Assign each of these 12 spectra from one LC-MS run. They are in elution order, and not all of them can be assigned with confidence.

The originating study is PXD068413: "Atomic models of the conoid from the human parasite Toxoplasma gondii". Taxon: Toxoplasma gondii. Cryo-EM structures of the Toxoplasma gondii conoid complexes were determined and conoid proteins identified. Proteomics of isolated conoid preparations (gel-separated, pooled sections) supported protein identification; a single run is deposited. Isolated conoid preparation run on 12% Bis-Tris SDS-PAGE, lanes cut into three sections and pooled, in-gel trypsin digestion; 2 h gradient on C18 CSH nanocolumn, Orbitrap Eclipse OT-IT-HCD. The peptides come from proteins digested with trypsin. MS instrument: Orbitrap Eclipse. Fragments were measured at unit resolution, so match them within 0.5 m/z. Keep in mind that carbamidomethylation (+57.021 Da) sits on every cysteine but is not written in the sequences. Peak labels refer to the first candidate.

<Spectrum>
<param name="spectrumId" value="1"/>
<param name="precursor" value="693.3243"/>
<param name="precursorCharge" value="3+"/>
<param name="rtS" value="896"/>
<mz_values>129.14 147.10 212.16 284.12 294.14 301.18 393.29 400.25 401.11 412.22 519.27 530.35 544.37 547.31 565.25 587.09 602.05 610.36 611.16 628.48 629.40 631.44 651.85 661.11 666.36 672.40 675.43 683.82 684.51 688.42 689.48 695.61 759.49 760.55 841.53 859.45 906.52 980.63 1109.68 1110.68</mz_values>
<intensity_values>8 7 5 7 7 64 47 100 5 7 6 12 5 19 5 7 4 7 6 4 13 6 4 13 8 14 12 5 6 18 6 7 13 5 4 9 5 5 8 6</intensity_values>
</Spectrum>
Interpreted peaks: none
Peptide matches: no confident match

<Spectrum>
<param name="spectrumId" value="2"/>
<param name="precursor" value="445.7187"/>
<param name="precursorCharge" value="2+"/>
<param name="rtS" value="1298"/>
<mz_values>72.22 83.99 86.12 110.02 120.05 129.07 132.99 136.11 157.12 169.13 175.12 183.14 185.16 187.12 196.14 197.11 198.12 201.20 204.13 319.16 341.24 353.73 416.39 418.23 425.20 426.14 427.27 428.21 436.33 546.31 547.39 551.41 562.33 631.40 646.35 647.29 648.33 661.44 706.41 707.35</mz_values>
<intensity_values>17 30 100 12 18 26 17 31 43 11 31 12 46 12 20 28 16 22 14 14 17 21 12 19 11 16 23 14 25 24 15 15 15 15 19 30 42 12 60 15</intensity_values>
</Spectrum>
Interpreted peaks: 175.12 -> y1 | 418.23 -> y3 | 546.31 -> y4 | 706.41 -> y5 | 353.73 -> y5^2 | 185.16 -> b2 | 157.12 -> a2 | 86.12 -> imm(L/I) | 707.35 -> y5 13C
Peptide matches:
#1 ALCQGWR | 0.95
Order not shown by the fragments: A1-L2, G5-W6

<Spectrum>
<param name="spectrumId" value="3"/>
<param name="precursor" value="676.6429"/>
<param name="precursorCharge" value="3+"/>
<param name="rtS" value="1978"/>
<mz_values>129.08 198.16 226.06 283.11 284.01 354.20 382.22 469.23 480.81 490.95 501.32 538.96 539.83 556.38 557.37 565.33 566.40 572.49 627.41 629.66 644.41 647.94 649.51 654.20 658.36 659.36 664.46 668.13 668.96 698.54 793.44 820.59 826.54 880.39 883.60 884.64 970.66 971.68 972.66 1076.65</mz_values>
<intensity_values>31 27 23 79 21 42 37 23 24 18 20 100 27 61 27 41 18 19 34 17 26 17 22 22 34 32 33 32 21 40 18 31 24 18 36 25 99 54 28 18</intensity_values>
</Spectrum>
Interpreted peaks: 565.33 -> y5 | 283.11 -> y5^2 | 664.46 -> y6 | 793.44 -> y7 | 880.39 -> y8 | 627.41 -> y12^2 | 198.16 -> b3-H2O | 382.22 -> b5-H2O | 469.23 -> b6-H2O | 566.40 -> y5 13C
Peptide matches:
#1 GSAIASQCTSANSEVAM[+15.9949]ATR | 0.90
Order not shown by the fragments: G1-C8, T9-N12, A16-R20

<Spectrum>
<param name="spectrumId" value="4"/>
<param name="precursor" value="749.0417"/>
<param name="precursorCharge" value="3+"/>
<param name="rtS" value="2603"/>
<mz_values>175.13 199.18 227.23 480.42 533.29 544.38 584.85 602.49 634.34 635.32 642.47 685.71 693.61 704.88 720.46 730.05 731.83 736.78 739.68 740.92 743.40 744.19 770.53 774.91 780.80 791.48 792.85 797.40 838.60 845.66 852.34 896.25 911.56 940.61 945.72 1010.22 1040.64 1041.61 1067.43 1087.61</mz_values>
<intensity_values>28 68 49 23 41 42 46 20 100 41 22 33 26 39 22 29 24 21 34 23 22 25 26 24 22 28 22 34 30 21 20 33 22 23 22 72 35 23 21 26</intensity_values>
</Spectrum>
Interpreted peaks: 175.13 -> y1 | 533.29 -> y5 | 634.34 -> y6 | 797.40 -> y7 | 911.56 -> y8 | 1040.64 -> y9 | 584.85 -> y10^2 | 838.60 -> y14^2 | 896.25 -> y15^2 | 945.72 -> y16^2 | 1010.22 -> y17^2 | 227.23 -> b2 | 199.18 -> a2 | 743.40 -> parent-H2O^3 | 635.32 -> y6 13C | 1041.61 -> y9 13C
Peptide matches:
#1 LLEVDHKELQENYTAASER | 0.99
Order not shown by the fragments: H6-L9, A15-E18

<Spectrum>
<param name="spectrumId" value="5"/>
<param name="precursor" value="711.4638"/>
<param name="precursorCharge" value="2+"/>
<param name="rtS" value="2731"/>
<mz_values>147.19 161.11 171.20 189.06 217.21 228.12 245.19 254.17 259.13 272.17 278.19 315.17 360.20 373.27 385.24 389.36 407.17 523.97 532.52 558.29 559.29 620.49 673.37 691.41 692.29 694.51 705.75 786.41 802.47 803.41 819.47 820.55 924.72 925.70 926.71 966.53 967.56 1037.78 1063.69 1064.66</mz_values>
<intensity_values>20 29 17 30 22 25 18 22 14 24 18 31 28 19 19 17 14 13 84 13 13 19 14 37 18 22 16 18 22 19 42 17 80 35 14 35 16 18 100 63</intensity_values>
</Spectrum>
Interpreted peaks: 147.19 -> y1 | 924.72 -> y8 | 1037.78 -> y9 | 272.17 -> b3 | 385.24 -> b4 | 254.17 -> b3-H2O | 925.70 -> y8 13C
Peptide matches:
#1 ASLLLPSLRPVKK | 0.90
Order not shown by the fragments: A1-L3, P6-K12

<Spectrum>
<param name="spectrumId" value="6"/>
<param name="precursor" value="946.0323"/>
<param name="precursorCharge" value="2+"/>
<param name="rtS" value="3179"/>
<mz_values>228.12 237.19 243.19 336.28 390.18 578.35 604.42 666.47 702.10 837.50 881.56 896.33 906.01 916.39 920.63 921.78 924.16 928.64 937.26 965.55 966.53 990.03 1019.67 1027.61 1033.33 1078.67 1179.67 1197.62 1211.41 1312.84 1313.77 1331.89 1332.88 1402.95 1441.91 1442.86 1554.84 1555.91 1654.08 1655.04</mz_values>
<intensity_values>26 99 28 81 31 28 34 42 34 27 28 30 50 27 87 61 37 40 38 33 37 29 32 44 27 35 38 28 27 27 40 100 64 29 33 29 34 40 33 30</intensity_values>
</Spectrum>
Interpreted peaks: 920.63 -> y9 | 1019.67 -> y10 | 1331.89 -> y13 | 666.47 -> y13^2 | 1402.95 -> y14 | 702.10 -> y14^2 | 881.56 -> y17^2 | 243.19 -> b2 | 390.18 -> b3 | 937.26 -> parent-H2O^2 | 921.78 -> y9 13C | 1332.88 -> y13 13C
Peptide matches:
#1 ELFVAPSQVPGAAAHLRK | 0.90
Order not shown by the fragments: P6-Q8, P10-K18

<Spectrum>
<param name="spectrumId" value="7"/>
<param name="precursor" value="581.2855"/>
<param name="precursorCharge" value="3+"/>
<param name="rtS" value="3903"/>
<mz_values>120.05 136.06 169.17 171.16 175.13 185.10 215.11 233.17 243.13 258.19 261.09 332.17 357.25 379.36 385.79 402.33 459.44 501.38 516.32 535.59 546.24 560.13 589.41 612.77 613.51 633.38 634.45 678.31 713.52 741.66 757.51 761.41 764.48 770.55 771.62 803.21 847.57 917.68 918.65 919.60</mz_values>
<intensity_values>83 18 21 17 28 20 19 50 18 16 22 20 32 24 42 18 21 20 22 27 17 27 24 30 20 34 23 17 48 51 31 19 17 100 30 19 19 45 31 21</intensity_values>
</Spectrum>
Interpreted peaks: 175.13 -> y1 | 402.33 -> y3 | 501.38 -> y4 | 713.52 -> y6 | 357.25 -> y6^2 | 770.55 -> y7 | 385.79 -> y7^2 | 917.68 -> y8 | 459.44 -> y8^2 | 741.66 -> y13^2 | 261.09 -> b2 | 332.17 -> b3 | 678.31 -> b6 | 243.13 -> b2-H2O | 233.17 -> a2 | 771.62 -> y7 13C | 918.65 -> y8 13C
Peptide matches:
#1 M[+15.9949]LAADCFFGPDVVKR | 0.99
Order not shown by the fragments: M1-L2, A4-C6, P10-D11, V13-K14

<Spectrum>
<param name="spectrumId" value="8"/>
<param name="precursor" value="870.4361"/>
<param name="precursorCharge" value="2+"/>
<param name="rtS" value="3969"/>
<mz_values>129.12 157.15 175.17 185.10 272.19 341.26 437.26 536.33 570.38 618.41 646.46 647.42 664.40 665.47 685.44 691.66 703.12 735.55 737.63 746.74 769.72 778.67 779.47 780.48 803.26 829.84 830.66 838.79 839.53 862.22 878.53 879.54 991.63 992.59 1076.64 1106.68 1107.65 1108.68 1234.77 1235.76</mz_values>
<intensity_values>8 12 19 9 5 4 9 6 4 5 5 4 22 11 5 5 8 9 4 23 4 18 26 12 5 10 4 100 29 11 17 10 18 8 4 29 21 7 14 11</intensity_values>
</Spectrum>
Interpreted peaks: 175.17 -> y1 | 437.26 -> y3 | 536.33 -> y4 | 664.40 -> y5 | 779.47 -> y6 | 878.53 -> y7 | 991.63 -> y8 | 1106.68 -> y9 | 1234.77 -> y10 | 691.66 -> y11^2 | 778.67 -> y13^2 | 185.10 -> b2 | 1076.64 -> b10 | 646.46 -> y5-H2O | 341.26 -> b4-H2O | 157.15 -> y1-H2O or a2 | 665.47 -> y5 13C | 780.48 -> y6 13C | 879.54 -> y7 13C | 992.59 -> y8 13C | 1107.65 -> y9 13C | 1235.76 -> y10 13C
Peptide matches:
#1 ALSSM[+15.9949]KDLVDQVFDR | 0.99
Order not shown by the fragments: A1-L2, F13-D14

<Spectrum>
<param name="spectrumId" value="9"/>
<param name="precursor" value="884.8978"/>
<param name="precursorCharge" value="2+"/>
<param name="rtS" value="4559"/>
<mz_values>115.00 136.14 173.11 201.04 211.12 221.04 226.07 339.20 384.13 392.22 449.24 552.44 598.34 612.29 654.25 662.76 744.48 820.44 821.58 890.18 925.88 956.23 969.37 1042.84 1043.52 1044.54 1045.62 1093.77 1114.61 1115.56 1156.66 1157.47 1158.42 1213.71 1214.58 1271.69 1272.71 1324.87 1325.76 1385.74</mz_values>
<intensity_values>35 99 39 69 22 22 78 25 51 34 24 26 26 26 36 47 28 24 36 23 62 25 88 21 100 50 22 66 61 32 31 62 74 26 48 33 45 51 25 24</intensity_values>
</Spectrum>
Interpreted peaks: 552.44 -> y4 | 1043.52 -> y8 | 1114.61 -> y9 | 1324.87 -> y11 | 662.76 -> y11^2 | 201.04 -> b2 | 173.11 -> a2 | 1044.54 -> y8 13C | 1115.56 -> y9 13C | 1325.76 -> y11 13C
Peptide matches:
#1 AEEDPLATQFDEFEK | 0.90
Order not shown by the fragments: A1-E2, E3-D4, P5-L6, T8-D11, E12-K15

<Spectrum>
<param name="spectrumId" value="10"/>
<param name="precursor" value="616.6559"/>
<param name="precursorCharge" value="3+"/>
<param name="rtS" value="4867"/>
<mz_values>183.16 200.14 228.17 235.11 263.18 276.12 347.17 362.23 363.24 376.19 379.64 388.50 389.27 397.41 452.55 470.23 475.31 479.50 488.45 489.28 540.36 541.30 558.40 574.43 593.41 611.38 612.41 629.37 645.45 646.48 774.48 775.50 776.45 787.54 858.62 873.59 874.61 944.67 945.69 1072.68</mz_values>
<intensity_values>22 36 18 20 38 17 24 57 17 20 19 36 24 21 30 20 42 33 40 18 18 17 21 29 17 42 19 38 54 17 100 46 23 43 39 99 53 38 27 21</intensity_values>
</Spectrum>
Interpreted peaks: 362.23 -> y3 | 475.31 -> y4 | 574.43 -> y5 | 645.45 -> y6 | 774.48 -> y7 | 873.59 -> y8 | 944.67 -> y9 | 1072.68 -> y10 | 228.17 -> b2 | 558.40 -> b6 | 629.37 -> b7 | 488.45 -> b10^2 | 787.54 -> b16^2 | 470.23 -> b5-NH3 | 540.36 -> b6-H2O | 479.50 -> b10-H2O^2 | 593.41 -> b12-H2O^2 | 200.14 -> a2 | 363.24 -> y3 13C | 646.48 -> y6 13C | 775.50 -> y7 13C | 874.61 -> y8 13C | 945.69 -> y9 13C
Peptide matches:
#1 QVSTAAAM[+15.9949]QAVEAVLSQK | 0.99
Order not shown by the fragments: Q1-V2, S3-A6, Q17-K18

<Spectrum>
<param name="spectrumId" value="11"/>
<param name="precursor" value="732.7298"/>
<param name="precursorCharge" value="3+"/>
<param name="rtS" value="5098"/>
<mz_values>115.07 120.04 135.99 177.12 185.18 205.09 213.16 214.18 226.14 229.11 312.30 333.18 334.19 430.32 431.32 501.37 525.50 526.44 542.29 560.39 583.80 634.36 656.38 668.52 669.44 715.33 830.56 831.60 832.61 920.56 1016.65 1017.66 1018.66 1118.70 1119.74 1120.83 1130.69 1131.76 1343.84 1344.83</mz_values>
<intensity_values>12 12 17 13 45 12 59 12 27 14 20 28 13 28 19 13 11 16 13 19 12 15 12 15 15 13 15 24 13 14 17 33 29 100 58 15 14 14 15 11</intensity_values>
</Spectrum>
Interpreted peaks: 542.29 -> y4 | 656.38 -> y5 | 920.56 -> y7 | 1118.70 -> y9 | 1343.84 -> y11 | 213.16 -> b2 | 312.30 -> b3 | 526.44 -> b5 | 1016.65 -> b18-H2O^2 | 185.18 -> a2 | 120.04 -> imm(F) | 1119.74 -> y9 13C | 1344.83 -> y11 13C
Peptide matches:
#1 VLVITVNNPQPTTYNFTFK | 0.90
Order not shown by the fragments: V1-L2, I4-T5, V6-N8, P9-Q10, P11-T12, T13-Y14, F16-K19

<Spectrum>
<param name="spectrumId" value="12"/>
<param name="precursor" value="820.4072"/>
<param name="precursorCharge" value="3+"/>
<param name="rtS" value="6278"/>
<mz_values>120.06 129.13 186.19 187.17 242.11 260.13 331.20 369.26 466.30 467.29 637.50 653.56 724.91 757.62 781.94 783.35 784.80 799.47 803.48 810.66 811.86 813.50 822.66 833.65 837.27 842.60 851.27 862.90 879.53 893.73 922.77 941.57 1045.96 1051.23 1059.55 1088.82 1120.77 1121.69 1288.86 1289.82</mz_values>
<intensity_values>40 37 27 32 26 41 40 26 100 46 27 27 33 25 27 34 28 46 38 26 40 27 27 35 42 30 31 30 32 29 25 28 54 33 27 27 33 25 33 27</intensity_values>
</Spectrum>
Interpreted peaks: 369.26 -> y3 | 466.30 -> y4 | 799.47 -> y6 | 1120.77 -> y9 | 1288.86 -> y11 | 1051.23 -> y19^2 | 260.13 -> b3 | 757.62 -> b16^2 | 1045.96 -> b20^2 | 242.11 -> b3-H2O | 331.20 -> a4 | 120.06 -> imm(F) | 1121.69 -> y9 13C | 1289.82 -> y11 13C
Peptide matches:
#1 GSDVPGAIVLDM[+15.9949]PASSFFWPPPR | 0.90
Order not shown by the fragments: G1-D3, P5-M12, P13-A14, F18-W19, P21-R23